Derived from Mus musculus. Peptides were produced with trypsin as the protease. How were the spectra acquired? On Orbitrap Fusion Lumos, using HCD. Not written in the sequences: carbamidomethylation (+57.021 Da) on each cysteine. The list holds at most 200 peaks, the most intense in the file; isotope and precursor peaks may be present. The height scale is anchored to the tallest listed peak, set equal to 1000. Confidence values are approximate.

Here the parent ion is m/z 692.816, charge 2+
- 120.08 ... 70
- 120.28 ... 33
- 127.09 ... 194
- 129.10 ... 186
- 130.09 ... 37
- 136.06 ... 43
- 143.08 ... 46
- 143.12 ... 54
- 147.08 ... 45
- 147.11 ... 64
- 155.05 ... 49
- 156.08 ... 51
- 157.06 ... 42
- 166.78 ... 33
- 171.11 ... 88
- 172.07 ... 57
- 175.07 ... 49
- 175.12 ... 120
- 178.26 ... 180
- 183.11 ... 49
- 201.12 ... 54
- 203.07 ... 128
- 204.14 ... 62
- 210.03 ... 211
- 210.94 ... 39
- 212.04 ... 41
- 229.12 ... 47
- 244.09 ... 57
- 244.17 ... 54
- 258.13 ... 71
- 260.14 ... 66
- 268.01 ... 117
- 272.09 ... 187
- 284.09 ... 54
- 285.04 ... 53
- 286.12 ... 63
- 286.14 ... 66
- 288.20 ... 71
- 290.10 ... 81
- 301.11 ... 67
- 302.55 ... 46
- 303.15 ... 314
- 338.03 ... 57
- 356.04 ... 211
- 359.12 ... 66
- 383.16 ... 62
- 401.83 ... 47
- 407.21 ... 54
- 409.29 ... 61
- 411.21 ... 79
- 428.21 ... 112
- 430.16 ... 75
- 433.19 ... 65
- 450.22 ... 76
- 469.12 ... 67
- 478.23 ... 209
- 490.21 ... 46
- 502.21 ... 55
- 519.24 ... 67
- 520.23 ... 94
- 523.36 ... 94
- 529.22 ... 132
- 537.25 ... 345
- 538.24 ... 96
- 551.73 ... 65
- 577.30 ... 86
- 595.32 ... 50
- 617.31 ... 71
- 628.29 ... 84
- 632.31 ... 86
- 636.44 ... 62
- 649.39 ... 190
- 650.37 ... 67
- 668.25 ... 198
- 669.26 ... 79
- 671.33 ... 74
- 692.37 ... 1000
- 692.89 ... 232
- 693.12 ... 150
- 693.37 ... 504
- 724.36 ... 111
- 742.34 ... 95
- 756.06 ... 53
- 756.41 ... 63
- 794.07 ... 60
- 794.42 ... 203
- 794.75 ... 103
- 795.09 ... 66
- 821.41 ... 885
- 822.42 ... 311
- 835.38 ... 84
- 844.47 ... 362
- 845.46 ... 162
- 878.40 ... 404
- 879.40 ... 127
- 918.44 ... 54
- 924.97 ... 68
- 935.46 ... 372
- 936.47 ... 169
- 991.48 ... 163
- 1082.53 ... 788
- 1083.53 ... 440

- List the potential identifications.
  [Acetyl]-MEFNPFVTSDR
Confidence in the match: almost certain
Alternatives: none

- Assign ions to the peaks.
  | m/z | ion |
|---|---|
| 175.12 | y1 +R |
| 478.23 | y4 +TSD |
| 577.30 | y5 +V |
| 724.36 | y6 +F |
| 821.41 | y7 +P |
| 411.21 | y7++ |
| 935.46 | y8 +N |
| 1082.53 | y9 +F |
| 918.44 | y8-NH3 |
| 120.08 | Imm-F |
| 822.42 | y7 isotope |
| 936.47 | y8 isotope |
| 1083.53 | y9 isotope |

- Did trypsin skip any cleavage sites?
  The peptide contains none.

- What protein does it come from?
  Large ribosomal subunit protein uL24 (Q3U7N1), residues 1 to 11.